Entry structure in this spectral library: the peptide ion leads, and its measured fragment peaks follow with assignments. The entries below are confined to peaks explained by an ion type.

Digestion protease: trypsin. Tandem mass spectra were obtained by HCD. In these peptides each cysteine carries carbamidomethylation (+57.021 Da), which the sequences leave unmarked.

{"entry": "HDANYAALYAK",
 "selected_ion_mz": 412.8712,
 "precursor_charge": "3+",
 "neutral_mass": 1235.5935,
 "mz_values": [147.113, 310.176, 201.123, 438.174, 565.336, 218.150, 381.213, 601.240, 253.094],
 "intensity_values": [100, 75, 51, 47, 17, 16, 15, 15, 12],
 "label": ["y1", "y6-NH3^2+", "y2-NH3", "b4", "y5", "y2", "y3", "b5", "b2"]}
Assignment confidence: 99%

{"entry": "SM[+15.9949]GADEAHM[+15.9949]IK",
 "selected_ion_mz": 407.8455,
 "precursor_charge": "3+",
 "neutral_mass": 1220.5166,
 "mz_values": [308.170, 147.112, 171.076, 494.230, 544.289, 615.331, 244.092, 795.395, 343.233, 372.687, 462.233, 235.074, 272.649],
 "intensity_values": [100, 28, 25, 13, 13, 13, 11, 9, 8, 7, 7, 6, 5],
 "label": ["y5^2+", "y1", "b2-CH4SO", "y9^2+", "y4", "y5", "internal GAD", "y7-CH4SO", "y3-CH4SO", "y6^2+", "y9-CH4SO^2+", "b2", "y4^2+"]}
Assignment confidence: 99%

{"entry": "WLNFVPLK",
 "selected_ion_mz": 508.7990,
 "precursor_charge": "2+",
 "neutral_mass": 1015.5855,
 "mz_values": [357.250, 159.092, 272.176, 717.430, 147.113, 830.515, 375.202, 262.119, 183.150, 211.144, 361.189, 456.319, 260.198, 228.134, 234.124, 300.171, 603.387, 544.259, 500.287, 700.409, 643.328, 339.241, 397.187, 414.215, 197.128],
 "intensity_values": [100, 48, 41, 26, 21, 17, 14, 14, 12, 12, 10, 8, 8, 7, 7, 6, 5, 5, 4, 4, 4, 4, 2, 2, 2],
 "label": ["y3", "W immonium", "a2", "y6", "y1", "y7", "internal LNF", "internal NF", "internal PL-CO", "internal PL", "internal NFV", "y4", "y2", "internal LN", "internal NF-CO", "b2", "y5", "b4-NH3", "precursor-NH3^2+", "y6-NH3", "b5-NH3", "y3-H2O", "b3-NH3", "b3", "internal VP"]}
Assignment confidence: 99%

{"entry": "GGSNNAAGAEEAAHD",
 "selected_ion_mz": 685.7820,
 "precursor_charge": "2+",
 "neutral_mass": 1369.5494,
 "mz_values": [870.358, 799.320, 271.103, 941.394, 342.140, 484.177, 671.263, 542.220, 742.300, 501.204, 202.082, 253.093, 1055.442, 555.219, 298.115, 184.072, 209.103, 300.130, 852.345, 316.125, 572.246, 299.099, 229.093, 781.319, 430.170, 524.211, 653.255, 186.087, 324.131, 387.159],
 "intensity_values": [100, 95, 87, 34, 32, 29, 17, 15, 15, 14, 13, 13, 13, 12, 12, 9, 8, 8, 8, 7, 7, 7, 6, 6, 6, 5, 5, 5, 4, 4],
 "label": ["y9", "y8", "y2", "y10", "y3", "b6-NH3", "y6", "y5", "y7", "b6", "b3", "y2-H2O", "y11", "b7-NH3", "b4-H2O", "b3-H2O", "internal AH", "internal NNA", "y9-H2O", "b4", "b7", "b4-NH3", "internal NN", "y8-H2O", "b5", "y5-H2O", "y6-H2O", "internal NA", "y3-H2O", "internal SNNA"]}
Assignment confidence: 99%

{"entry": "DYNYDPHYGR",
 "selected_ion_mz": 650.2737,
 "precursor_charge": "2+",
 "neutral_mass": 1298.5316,
 "mz_values": [629.314, 251.102, 175.118, 395.203, 279.097, 532.261, 278.112, 393.137, 744.348, 315.162, 232.139, 235.116],
 "intensity_values": [100, 47, 14, 7, 6, 6, 5, 5, 5, 5, 4, 4],
 "label": ["y5", "a2", "y1", "y3", "b2", "y4", "internal YN", "b3", "y6", "y5^2+", "y2", "internal PH"]}
Assignment confidence: 99%